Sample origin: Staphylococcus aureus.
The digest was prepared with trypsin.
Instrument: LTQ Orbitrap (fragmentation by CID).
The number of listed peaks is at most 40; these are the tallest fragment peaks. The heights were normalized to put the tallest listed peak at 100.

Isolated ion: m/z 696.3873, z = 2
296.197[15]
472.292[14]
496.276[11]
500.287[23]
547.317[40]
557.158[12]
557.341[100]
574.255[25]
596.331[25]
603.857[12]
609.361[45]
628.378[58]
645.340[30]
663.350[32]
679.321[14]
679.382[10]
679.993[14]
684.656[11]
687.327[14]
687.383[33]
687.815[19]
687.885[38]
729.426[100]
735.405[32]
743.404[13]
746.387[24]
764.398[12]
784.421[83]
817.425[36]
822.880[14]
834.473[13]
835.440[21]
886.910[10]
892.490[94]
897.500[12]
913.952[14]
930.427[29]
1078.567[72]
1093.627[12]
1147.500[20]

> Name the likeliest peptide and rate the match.
VTIWYTAPTALR
Match probability: 99%

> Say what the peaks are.
y5	557.341
y6	628.378
y7	729.426
y8	892.490
y9	1078.567
y10^2	596.331
b4	500.287
b5	663.350
b6	764.398
b7	835.440
b3-18	296.197
b5-18	645.340
b6-18	746.387
b7-18	817.425
a4	472.292
prec-18^2	687.383
prec-18^2 M+1	687.885

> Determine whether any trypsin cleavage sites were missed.
None were missed.